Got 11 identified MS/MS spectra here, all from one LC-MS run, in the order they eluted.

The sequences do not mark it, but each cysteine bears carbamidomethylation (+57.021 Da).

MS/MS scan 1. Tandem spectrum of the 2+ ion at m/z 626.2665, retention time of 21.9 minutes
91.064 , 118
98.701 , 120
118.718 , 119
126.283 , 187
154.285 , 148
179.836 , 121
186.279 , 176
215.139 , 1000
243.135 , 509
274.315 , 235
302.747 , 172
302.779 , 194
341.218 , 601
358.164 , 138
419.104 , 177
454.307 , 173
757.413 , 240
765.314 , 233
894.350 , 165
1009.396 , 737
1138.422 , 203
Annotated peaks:
y7+	765.314
y9+	1009.396
y10+	1138.422
b2+	243.135
b3+	358.164
a2+	215.139
Potential peptides:
- IEDESEGESEK: 0.90
Mods: none
Bonds covered: 4 of 10

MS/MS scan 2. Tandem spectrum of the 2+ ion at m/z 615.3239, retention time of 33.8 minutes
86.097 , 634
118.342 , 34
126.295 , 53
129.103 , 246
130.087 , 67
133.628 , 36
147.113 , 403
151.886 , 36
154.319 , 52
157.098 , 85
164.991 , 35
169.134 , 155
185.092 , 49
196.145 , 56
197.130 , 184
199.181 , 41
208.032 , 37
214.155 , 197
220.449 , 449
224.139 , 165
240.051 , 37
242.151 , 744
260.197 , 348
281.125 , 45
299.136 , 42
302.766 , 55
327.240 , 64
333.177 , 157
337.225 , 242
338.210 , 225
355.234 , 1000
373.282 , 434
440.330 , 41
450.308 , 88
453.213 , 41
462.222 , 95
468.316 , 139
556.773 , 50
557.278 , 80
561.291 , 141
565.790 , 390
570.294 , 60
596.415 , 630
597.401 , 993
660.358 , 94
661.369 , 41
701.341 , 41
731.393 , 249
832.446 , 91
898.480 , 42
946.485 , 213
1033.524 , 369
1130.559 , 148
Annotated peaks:
y1+	147.113
y3+	333.177
y4+	462.222
y5+	561.291
y6+	660.358
y7+	731.393
y8+	832.446
y9+	946.485
y10+	1033.524
y11+	1130.559
y11++	565.790
b2+	197.130
b6+	570.294
y1-H2O+	129.103
y1-NH3+	130.087
y11-NH3++	557.278
a2+	169.134
int PSN-H2O	281.125
int PSN	299.136
Potential peptides:
- VPSNTAVVEGEK: 0.99
Mods: none
Bonds covered: 10 of 11

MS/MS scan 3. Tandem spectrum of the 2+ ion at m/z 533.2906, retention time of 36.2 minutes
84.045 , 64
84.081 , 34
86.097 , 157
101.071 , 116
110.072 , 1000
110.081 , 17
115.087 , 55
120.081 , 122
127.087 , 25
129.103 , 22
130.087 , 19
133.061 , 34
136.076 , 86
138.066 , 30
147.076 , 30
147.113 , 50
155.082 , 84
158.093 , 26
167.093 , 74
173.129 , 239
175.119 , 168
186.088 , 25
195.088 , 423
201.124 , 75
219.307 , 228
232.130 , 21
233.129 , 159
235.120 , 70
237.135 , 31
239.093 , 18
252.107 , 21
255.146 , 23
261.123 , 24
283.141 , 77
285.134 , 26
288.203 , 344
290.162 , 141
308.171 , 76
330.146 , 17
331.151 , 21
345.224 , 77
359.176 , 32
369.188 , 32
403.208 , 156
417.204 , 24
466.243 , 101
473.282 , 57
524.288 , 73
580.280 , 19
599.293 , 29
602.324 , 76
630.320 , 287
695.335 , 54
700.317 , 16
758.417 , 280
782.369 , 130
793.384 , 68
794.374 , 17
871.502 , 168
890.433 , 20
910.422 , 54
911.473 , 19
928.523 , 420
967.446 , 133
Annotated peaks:
y1+	175.119
y3+	345.224
y4+	473.282
y5+	602.324
y7+	758.417
y8+	871.502
y9+	928.523
b2+	195.088
b3+	308.171
y1-NH3+	158.093
b3-H2O+	290.162
a2+	167.093
p-H2O++	524.288
E-H2O immonium	84.045
L/I immonium	86.097
Q immonium	101.071
H immonium	110.072
Potential peptides:
- HGLGVEQIGR: 0.90
Mods: none
Bonds covered: 7 of 9

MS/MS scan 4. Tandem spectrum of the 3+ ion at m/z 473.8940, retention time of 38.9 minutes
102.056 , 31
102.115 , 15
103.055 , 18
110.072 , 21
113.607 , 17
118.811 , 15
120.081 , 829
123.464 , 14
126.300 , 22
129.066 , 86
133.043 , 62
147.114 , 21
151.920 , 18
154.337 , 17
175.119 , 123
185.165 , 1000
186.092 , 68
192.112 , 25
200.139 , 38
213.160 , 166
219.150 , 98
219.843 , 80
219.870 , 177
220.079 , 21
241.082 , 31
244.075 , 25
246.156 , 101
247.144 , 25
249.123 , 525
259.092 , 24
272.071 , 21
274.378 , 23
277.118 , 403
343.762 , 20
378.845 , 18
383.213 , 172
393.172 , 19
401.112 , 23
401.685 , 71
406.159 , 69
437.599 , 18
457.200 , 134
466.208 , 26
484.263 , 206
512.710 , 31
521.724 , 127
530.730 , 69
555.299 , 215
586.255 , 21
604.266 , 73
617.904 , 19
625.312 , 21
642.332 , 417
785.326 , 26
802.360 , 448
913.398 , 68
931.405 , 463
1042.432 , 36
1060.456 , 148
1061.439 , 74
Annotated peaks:
y1+	175.119
y2+	246.156
y3+	383.213
y3++	192.112
y4+	484.263
y5+	555.299
y6+	642.332
y7+	802.360
y7++	401.685
y8+	931.405
y8++	466.208
y9+	1060.456
y9++	530.730
y10++	604.266
b2+	213.160
y6-NH3+	625.312
y7-NH3++	393.172
y8-H2O+	913.398
y8-H2O++	457.200
y9-H2O+	1042.432
y9-H2O++	521.724
a2+	185.165
int VF-CO	219.150
int EE-H2O	241.082
int VF	247.144
int FE-CO	249.123
int EE	259.092
int FE	277.118
int FEE	406.159
E immonium	102.056
H immonium	110.072
F immonium	120.081
C(cam) immonium	133.043
Potential peptides:
- LVFEECSATHAR: 0.99
Mods: only the fixed ones
Bonds covered: 10 of 11

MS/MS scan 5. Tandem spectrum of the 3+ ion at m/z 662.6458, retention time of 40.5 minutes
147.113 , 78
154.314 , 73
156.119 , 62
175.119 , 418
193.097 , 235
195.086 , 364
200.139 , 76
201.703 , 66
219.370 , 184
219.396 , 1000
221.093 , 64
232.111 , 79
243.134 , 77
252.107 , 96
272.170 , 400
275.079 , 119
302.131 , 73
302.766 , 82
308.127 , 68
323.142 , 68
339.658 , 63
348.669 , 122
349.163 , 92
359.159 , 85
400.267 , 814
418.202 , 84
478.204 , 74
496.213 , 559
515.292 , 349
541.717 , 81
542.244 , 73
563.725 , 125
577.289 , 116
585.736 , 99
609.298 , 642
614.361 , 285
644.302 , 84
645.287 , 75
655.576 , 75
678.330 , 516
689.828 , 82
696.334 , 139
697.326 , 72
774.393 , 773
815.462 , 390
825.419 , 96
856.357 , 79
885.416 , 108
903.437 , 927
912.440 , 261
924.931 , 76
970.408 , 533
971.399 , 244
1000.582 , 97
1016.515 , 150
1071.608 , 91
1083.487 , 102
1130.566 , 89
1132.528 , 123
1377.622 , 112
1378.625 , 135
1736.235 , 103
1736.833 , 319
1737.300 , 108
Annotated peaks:
y1+	175.119
y2+	272.170
y3+	400.267
y4+	515.292
y5+	614.361
y6+	774.393
y7+	903.437
y8+	1016.515
y9+	1130.566
y11+	1377.622
y16++	924.931
b2+	195.086
b5+	496.213
b6+	609.298
b7+	696.334
b7++	348.669
b8+	856.357
b9+	970.408
b10+	1083.487
b10++	542.244
y7-H2O+	885.416
b4-H2O+	349.163
b5-H2O+	478.204
b7-H2O++	339.658
int EI	243.134
int CN	275.079
int TAE	302.131
y11+ iso1	1378.625
Potential peptides:
- HGTAEISCNLECVDKPR: 0.99
Mods: only the fixed ones
Bonds covered: 14 of 16

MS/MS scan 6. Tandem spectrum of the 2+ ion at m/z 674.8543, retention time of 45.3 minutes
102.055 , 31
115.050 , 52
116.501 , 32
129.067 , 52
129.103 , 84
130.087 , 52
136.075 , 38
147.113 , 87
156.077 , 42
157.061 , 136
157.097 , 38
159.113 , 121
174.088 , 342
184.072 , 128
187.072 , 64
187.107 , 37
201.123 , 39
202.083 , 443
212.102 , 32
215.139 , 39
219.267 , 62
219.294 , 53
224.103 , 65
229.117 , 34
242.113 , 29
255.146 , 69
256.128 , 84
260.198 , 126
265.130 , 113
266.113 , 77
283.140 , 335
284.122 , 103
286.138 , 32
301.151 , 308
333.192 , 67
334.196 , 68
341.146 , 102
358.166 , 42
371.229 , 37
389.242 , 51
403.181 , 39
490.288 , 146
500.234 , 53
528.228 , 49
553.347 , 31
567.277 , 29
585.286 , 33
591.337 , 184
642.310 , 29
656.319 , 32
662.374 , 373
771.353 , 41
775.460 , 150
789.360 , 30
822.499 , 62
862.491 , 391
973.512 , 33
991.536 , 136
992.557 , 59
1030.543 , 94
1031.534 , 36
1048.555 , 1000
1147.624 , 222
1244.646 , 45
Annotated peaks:
y1+	147.113
y2+	260.198
y3+	389.242
y4+	490.288
y5+	591.337
y6+	662.374
y7+	775.460
y8+	862.491
y9+	991.536
y10+	1048.555
y11+	1147.624
b2+	202.083
b3+	301.151
y1-H2O+	129.103
y1-NH3+	130.087
y3-H2O+	371.229
y10-H2O+	1030.543
y10-NH3+	1031.534
b2-H2O+	184.072
b3-H2O+	283.140
b3-NH3+	284.122
b4-NH3+	341.146
a2+	174.088
int VG	157.097
int SV-CO	159.113
int GE	187.072
int SV	187.107
int SI	201.123
int VGE	286.138
int ATTE	403.181
E immonium	102.055
Potential peptides:
- NSVGESIATTELK: 0.99
Mods: none
Bonds covered: 11 of 12

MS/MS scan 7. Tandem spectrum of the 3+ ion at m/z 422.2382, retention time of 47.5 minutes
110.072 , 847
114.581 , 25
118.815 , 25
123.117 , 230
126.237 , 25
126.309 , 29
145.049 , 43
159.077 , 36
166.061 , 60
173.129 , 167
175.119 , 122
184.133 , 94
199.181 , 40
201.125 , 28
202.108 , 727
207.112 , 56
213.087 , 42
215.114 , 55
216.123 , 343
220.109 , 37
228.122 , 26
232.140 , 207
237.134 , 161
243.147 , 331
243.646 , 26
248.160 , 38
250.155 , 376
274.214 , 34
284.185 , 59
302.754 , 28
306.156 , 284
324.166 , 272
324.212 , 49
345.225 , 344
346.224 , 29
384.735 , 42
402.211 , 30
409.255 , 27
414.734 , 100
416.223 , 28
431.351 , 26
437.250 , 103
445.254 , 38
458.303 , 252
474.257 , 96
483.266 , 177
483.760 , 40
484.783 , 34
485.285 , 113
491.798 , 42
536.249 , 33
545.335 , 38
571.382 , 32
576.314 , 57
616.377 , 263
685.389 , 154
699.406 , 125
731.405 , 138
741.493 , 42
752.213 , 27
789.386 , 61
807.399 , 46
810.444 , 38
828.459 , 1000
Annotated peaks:
y1+	175.119
y2+	232.140
y3+	345.225
y4+	458.303
y5+	545.335
y6+	616.377
y7+	731.405
y8+	828.459
y8++	414.734
y9++	483.266
y11++	576.314
b2+	201.125
b4+	437.250
b8+	807.399
y2-NH3+	215.114
y8-H2O+	810.444
y9-H2O++	474.257
b8-H2O+	789.386
a2+	173.129
a4+	409.255
int AS	159.077
int PD	213.087
int VH	237.134
int SVH-H2O	306.156
int SVH	324.166
H immonium	110.072
Potential peptides:
- LSVHPDASLLGR: 0.99
Mods: none
Bonds covered: 11 of 11

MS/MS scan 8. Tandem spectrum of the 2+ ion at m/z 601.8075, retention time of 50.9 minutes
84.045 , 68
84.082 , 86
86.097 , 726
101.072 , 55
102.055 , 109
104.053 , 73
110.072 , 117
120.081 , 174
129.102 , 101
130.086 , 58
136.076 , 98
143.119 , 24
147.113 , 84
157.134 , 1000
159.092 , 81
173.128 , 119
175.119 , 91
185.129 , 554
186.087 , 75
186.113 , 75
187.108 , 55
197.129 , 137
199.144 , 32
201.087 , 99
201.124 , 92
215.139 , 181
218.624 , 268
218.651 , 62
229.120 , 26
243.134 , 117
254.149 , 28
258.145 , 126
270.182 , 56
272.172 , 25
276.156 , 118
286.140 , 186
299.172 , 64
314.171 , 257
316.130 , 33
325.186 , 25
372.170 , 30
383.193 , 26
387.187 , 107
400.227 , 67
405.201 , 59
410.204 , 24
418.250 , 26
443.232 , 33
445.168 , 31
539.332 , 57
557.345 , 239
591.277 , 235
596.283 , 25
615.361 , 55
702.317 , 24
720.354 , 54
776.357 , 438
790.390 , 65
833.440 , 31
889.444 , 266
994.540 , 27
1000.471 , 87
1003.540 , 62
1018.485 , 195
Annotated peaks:
y1+	147.113
y2+	276.156
y3+	405.201
y4+	591.277
y6+	776.357
y7+	889.444
y8+	1018.485
b2+	185.129
b3+	314.171
y1-H2O+	129.102
y1-NH3+	130.086
y2-H2O+	258.145
y3-H2O+	387.187
y5-NH3+	702.317
y8-H2O+	1000.471
a2+	157.134
int GQ	186.087
int LE-CO	215.139
int LE	243.134
int IGQ	299.172
int WE	316.130
int GQW	372.170
E-H2O immonium	84.045
K-NH3 immonium	84.082
L/I immonium	86.097
Q immonium	101.072
E immonium	102.055
W immonium	159.092
Potential peptides:
- ALEIGQWEEK: 0.99
Mods: none
Bonds covered: 7 of 9

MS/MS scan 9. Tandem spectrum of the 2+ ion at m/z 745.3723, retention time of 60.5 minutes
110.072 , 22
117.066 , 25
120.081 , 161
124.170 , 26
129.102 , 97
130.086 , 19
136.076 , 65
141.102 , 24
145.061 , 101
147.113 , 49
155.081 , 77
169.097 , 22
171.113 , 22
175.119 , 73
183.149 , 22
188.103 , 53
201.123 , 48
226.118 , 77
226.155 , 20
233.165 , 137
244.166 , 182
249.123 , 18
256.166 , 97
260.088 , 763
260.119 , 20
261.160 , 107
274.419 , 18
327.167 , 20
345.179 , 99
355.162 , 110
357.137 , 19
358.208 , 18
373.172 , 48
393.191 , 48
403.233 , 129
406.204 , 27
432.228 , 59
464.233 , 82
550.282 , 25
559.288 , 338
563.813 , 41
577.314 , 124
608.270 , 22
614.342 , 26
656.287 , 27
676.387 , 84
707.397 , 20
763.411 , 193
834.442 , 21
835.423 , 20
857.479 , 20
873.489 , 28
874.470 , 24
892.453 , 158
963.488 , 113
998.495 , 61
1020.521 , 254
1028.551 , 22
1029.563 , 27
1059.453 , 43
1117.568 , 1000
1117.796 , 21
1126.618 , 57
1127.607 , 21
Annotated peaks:
y1+	175.119
y3+	393.191
y4+	464.233
y5+	577.314
y6+	676.387
y7+	763.411
y8+	892.453
y9+	963.488
y10+	1020.521
y11+	1117.568
y11++	559.288
b2+	145.061
b3+	260.088
b4+	373.172
y11-H2O++	550.282
b4-H2O+	355.162
a2+	117.066
a4+	345.179
int PG	155.081
int PGA	226.118
Potential peptides:
- SGDLPGAESVLASMR: 0.99
Mods: none
Bonds covered: 12 of 14

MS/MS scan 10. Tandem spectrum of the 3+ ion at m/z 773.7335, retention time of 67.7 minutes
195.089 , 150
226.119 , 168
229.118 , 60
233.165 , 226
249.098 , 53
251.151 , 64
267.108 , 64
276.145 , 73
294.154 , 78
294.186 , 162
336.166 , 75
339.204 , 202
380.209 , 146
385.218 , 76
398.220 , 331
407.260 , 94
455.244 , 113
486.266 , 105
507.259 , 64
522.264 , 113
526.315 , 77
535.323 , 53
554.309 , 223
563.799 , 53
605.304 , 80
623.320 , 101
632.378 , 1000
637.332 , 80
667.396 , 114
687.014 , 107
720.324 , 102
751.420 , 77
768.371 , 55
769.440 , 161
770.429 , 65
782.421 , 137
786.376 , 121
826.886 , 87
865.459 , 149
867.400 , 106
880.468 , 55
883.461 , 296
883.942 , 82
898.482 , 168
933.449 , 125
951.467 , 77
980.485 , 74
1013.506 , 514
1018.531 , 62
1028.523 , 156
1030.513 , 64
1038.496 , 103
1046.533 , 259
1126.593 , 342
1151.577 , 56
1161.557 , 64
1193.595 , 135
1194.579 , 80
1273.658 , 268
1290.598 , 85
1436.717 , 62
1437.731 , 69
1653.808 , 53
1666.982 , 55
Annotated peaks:
y2+	294.186
y3+	407.260
y4+	535.323
y5+	632.378
y6+	769.440
y6++	385.218
y7+	898.482
y8+	1013.506
y8++	507.259
y9+	1126.593
y9++	563.799
y10+	1273.658
y10++	637.332
y11+	1436.717
y13++	826.886
y17+++	687.014
b3+	398.220
b4+	455.244
b5+	554.309
b6+	667.396
b7+	782.421
b8+	883.461
b9+	1046.533
b10+	1193.595
y7-H2O+	880.468
b3-H2O+	380.209
b8-H2O+	865.459
b9-H2O+	1028.523
b15-H2O++	883.942
a2+	233.165
a5+	526.315
a9+	1018.531
int HG	195.089
int PQ	226.119
int LD	229.118
int EH-H2O	249.098
int LH	251.151
int EH	267.108
int PQL	339.204
y11+ iso1	1437.731
Potential peptides:
- FLHGVLDTYFIDEHPQLFK: 0.99
Mods: none
Bonds covered: 16 of 18

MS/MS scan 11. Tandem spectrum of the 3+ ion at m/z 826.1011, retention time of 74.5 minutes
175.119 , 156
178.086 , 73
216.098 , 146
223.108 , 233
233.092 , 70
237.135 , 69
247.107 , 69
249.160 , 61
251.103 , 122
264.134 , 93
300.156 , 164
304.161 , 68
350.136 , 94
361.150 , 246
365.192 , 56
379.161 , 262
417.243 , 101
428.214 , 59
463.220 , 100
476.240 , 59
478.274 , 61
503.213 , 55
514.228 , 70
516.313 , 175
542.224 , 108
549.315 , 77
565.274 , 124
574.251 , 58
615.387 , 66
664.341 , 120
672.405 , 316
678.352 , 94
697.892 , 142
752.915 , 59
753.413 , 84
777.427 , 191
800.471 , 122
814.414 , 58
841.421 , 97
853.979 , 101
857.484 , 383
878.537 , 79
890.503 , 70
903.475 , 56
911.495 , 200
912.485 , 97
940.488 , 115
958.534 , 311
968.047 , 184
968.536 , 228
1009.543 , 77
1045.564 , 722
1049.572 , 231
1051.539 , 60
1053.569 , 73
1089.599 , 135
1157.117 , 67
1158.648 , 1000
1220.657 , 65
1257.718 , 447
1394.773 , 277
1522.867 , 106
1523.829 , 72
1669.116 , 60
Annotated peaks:
y1+	175.119
y2+	304.161
y3+	417.243
y4+	516.313
y5+	615.387
y6+	672.405
y7+	800.471
y8+	857.484
y9+	958.534
y10+	1045.564
y11+	1158.648
y12+	1257.718
y13+	1394.773
y13++	697.892
y16++	853.979
y17++	911.495
y18++	968.047
y19++	1049.572
y21++	1157.117
b2+	251.103
b3+	379.161
b4+	542.224
y14-H2O++	752.915
y14-NH3++	753.413
b2-H2O+	233.092
b3-H2O+	361.150
a2+	223.108
a4+	514.228
int SQ	216.098
int HV	237.135
int IDA	300.156
int QHV	365.192
int DALQ	428.214
int YIDA	463.220
int LQHV	478.274
Potential peptides:
- YSQYIDALQHVLSTGQGVVLER: 0.99
Mods: none
Bonds covered: 19 of 21

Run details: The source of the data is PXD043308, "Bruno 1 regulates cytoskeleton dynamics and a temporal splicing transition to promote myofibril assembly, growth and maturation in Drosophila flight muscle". The sample was sourced from Drosophila melanogaster. Recorded for this sample: material: flight muscle. The proteins underwent trypsin digestion. Spectra from Q Exactive HF, fragmentation method HCD.